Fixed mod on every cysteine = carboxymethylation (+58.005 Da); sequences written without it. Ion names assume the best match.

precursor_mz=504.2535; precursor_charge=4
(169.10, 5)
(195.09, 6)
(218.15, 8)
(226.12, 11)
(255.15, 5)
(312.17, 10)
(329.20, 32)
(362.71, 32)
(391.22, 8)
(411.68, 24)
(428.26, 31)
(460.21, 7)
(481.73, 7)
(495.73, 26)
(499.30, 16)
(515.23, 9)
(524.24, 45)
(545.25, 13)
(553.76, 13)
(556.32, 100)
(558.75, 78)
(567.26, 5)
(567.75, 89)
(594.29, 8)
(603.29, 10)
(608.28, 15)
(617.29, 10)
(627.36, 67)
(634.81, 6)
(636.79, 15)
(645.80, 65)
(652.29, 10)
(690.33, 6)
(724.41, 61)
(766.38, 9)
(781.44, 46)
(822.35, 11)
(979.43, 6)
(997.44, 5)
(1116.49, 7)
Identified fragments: 556.32 = y4+, 627.36 = y5+, 724.41 = y6+, 362.71 = y6++, 781.44 = y7+, 391.22 = y7++, 545.25 = b5-H2O+
Best match: GYRADGGNAQKDGPARPQR
Probability: 90%
Close rivals: none found
PTMs: none
Calculated monoisotopic mass: 2012.9889 Da
Precursor mass error: -2.0 ppm
Cleavages seen: 4 of 18
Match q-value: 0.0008
Observed mass: 2012.985 Da
Residues whose order the peaks leave open: G1-D12, R16-R19

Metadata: Sample origin: Sus scrofa. Conditions of this sample: material: vocal fold; treatment: decellularized. Protease for the digest: trypsin. MS/MS acquired on Orbitrap Fusion.